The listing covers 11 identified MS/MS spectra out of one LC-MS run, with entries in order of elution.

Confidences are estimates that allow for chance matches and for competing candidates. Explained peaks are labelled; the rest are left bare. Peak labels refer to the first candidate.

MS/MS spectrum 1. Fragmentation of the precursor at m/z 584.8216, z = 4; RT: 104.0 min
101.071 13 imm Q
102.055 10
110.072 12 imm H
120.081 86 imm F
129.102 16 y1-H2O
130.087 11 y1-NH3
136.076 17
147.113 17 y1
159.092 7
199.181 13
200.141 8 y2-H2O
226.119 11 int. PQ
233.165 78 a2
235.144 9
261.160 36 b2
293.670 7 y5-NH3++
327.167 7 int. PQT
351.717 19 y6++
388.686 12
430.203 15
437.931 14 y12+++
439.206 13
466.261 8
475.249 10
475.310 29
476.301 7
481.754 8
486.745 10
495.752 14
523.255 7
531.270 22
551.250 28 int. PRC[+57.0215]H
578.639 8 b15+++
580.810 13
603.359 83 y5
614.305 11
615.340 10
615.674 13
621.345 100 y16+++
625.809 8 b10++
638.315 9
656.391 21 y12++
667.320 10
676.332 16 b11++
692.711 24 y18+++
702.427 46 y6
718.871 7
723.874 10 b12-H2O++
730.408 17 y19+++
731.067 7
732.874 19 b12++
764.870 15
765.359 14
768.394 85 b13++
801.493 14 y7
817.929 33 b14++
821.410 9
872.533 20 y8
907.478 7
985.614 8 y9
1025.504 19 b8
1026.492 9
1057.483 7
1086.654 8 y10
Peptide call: FLVDPRC[+57.0215]HPQTIAVVQTRAK [firm]
Modified residues: carbamidomethylation on C7; Explained intensity: 72%; Species: Homo sapiens

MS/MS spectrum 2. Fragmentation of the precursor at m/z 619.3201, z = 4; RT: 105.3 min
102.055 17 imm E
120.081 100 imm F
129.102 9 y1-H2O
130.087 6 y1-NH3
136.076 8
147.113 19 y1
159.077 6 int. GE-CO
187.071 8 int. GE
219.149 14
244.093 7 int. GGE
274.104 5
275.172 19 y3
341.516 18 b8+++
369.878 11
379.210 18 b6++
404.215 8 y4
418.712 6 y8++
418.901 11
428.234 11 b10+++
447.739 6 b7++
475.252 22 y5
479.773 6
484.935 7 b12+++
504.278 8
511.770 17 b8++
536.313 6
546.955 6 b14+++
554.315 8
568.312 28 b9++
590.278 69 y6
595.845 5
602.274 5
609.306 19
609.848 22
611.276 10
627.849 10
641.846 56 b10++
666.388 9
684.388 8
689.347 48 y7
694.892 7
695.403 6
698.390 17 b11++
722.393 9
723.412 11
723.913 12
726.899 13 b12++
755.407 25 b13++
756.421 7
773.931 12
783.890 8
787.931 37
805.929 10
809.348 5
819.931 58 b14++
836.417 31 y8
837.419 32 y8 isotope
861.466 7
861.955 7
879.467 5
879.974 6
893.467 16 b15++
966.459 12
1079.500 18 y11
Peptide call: RTVRM[+15.9949]PHQLFIGGEFVDAEGAK [firm]
Modified residues: oxidation on M5; Explained intensity: 69%; Species: Homo sapiens

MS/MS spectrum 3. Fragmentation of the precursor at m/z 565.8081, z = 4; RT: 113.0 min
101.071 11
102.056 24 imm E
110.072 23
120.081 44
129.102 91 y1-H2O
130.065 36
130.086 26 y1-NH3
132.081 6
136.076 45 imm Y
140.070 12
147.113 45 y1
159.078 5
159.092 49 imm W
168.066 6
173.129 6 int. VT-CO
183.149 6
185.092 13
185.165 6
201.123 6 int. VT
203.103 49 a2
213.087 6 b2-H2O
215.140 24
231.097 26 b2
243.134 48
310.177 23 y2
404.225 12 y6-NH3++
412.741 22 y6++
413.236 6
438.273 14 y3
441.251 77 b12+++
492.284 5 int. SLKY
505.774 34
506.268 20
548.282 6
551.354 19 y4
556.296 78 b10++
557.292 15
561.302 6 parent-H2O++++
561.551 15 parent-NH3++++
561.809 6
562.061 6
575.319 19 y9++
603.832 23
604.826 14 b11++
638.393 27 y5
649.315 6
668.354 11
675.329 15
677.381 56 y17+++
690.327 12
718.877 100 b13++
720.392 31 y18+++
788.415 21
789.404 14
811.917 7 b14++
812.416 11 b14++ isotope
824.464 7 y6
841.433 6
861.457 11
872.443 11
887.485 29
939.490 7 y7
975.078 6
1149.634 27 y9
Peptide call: TEGVTVRRPDPIDWSLKYK [firm]
Modified residues: none; Explained intensity: 66%; Species: Homo sapiens

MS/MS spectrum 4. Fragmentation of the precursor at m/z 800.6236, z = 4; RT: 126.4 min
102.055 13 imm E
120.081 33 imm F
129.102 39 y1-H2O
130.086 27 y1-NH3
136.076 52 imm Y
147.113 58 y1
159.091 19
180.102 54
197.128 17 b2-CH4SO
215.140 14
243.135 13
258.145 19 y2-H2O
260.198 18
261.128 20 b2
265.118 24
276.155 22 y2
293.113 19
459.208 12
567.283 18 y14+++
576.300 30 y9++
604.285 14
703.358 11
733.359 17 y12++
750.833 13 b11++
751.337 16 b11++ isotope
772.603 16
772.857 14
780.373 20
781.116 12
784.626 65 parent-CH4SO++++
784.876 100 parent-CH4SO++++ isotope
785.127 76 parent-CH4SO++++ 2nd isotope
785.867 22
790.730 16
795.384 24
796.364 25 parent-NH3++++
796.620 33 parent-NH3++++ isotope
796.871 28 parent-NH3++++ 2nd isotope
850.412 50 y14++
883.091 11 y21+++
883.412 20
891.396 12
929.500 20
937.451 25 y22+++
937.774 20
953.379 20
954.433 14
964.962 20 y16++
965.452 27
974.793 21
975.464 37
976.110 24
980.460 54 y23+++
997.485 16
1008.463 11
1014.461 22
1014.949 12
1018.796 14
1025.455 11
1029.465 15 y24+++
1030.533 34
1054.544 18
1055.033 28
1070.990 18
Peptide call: LM[+15.9949]EYYDRHFTQPHAQDFLRAVC[+57.0215]EEK [good]
Modified residues: oxidation on M2 and carbamidomethylation on C22; Explained intensity: 55%; Species: Homo sapiens

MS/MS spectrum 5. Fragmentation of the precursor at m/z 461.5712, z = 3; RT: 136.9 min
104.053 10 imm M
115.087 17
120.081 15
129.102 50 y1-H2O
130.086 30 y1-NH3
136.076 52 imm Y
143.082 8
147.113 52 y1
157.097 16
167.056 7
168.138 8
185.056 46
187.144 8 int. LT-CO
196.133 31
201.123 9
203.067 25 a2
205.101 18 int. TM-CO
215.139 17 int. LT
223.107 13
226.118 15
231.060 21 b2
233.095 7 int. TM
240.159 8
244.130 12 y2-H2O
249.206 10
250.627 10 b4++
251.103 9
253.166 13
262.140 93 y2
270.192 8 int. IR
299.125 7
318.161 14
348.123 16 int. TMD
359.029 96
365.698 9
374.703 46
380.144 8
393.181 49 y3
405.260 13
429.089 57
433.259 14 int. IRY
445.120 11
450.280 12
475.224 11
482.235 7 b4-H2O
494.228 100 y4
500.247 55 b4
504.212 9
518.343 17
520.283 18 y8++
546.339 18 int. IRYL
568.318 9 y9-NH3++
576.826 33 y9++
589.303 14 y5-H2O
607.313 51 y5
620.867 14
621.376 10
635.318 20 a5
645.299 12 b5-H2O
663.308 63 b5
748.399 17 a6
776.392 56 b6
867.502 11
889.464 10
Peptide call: DDIRYLLTMDK [firm]
Modified residues: none; Explained intensity: 63%; Species: Homo sapiens

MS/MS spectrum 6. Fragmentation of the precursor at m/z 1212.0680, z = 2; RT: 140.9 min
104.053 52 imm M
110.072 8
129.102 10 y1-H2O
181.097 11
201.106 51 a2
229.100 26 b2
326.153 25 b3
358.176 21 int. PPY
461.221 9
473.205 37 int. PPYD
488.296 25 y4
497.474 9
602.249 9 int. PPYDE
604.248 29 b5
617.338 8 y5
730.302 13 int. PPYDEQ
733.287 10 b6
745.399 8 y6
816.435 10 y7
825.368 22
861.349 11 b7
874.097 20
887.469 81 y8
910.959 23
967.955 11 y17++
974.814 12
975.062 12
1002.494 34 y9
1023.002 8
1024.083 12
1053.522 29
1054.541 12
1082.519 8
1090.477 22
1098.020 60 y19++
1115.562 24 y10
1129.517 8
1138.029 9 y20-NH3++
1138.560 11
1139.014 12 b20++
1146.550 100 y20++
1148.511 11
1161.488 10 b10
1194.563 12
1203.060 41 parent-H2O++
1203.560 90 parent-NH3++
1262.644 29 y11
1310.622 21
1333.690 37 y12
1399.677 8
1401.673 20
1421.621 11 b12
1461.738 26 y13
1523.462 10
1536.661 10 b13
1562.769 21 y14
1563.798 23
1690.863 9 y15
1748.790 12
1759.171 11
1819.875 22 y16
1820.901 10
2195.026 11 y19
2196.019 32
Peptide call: MPPYDEQTQAFIDAAQEARNK [firm]
Modified residues: none; Explained intensity: 71%; Species: Homo sapiens

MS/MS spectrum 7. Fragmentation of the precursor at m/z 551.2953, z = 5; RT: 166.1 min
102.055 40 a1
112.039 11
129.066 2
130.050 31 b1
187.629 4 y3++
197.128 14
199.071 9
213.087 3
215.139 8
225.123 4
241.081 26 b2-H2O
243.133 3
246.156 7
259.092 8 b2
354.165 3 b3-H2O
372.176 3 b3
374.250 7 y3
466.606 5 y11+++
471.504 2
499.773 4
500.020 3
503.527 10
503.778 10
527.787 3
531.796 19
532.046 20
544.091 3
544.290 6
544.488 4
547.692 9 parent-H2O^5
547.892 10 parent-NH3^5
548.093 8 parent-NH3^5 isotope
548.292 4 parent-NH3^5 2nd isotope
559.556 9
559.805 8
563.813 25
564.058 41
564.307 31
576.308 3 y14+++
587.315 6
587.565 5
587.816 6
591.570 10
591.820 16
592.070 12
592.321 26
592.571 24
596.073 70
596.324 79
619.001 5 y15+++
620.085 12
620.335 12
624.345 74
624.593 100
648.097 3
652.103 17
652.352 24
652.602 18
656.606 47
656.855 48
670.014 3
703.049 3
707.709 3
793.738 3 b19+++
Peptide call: [+42.0106]-SELEQLRQEAEQLRNQIRDARK [good]
Modified residues: acetylation on the N-terminus; Explained intensity: 16%; Species: Homo sapiens

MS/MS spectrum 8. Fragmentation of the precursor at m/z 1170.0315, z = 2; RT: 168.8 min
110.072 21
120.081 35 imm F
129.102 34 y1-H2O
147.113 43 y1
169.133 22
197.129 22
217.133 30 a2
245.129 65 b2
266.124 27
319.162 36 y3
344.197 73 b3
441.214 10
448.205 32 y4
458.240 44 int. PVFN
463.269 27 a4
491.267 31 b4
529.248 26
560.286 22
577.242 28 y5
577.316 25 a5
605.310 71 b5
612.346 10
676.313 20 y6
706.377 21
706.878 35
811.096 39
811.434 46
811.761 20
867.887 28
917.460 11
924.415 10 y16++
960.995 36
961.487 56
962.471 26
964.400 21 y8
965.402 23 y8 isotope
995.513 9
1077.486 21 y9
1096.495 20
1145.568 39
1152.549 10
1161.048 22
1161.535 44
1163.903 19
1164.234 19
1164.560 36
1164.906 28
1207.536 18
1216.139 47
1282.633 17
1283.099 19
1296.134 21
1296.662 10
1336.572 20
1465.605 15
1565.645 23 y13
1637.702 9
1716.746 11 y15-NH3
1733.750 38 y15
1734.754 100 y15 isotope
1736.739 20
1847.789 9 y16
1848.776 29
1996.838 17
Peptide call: FPVFNPATEEELC[+57.0215]QVEEGDK with an M+1 precursor [good]
Modified residues: carbamidomethylation on C13; Explained intensity: 47%; Species: Homo sapiens

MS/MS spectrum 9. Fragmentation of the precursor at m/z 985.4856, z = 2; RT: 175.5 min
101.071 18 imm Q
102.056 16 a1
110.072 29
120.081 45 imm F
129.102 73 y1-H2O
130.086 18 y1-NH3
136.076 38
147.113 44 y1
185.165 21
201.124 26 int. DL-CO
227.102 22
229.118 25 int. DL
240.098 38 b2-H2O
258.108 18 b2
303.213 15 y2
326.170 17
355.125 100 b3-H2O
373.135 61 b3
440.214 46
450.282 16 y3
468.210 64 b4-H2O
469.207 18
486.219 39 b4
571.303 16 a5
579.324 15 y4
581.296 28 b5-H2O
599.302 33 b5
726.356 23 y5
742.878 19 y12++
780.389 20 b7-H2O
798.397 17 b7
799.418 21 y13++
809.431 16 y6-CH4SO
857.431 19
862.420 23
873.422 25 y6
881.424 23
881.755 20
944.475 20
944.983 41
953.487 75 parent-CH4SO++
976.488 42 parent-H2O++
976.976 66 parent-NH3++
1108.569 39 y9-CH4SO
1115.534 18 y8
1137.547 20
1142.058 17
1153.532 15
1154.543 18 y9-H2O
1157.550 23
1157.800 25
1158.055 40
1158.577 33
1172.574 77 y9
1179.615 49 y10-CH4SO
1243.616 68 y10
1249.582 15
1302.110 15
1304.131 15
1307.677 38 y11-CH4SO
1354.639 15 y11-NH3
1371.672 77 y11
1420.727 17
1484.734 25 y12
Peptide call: EQDLLQAGELFM[+15.9949]EFRK [firm]
Modified residues: oxidation on M12; Explained intensity: 72%; Species: Homo sapiens

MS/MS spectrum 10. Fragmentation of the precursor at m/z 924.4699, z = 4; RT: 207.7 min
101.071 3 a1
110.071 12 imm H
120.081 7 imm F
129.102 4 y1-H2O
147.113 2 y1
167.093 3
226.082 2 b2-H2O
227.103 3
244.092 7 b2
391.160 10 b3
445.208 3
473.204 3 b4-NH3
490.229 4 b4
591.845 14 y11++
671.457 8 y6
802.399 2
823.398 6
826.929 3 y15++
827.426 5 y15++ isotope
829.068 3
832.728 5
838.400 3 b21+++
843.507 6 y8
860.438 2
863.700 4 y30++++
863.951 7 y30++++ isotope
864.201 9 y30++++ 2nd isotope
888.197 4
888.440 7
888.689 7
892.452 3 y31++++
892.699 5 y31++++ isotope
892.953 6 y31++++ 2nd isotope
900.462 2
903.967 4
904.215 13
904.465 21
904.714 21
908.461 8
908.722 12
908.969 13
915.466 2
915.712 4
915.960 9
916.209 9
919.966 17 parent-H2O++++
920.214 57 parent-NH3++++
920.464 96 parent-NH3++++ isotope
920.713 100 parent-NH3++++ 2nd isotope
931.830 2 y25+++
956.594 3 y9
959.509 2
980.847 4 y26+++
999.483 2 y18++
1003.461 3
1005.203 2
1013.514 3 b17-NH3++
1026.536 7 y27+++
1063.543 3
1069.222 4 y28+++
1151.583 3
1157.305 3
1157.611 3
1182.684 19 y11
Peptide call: QDFVQHFSQIVRVLTEDEM[+15.9949]GHPEIGDAIARLK [good]
Modified residues: oxidation on M19; Explained intensity: 71%; Species: Homo sapiens

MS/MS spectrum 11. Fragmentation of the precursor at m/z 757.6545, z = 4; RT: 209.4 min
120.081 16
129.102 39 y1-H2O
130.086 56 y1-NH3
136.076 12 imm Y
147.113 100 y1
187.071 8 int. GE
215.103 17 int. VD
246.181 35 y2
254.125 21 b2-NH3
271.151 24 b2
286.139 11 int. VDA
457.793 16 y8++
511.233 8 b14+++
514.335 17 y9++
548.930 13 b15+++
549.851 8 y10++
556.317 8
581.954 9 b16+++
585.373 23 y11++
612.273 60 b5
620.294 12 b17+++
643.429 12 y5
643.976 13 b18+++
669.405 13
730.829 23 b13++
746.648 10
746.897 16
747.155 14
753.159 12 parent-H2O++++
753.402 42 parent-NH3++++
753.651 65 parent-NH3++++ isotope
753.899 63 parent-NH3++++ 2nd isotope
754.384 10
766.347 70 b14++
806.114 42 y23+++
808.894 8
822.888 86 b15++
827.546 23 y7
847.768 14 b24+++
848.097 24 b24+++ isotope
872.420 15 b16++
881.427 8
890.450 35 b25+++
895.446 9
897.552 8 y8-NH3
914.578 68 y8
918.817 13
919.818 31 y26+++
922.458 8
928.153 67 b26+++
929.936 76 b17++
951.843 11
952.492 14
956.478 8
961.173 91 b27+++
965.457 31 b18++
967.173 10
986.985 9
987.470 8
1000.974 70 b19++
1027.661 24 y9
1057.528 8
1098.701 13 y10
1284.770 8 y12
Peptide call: NRPEDYQGGRTGEAIVDAALSALRQLVK [firm]
Modified residues: none; Explained intensity: 88%; Species: Homo sapiens

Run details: The sample was taken from Homo sapiens. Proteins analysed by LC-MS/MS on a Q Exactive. Conditions of this sample: method: Q Exactive, LC-MS/MS. The digest was prepared with trypsin. Fragmentation technique: HCD.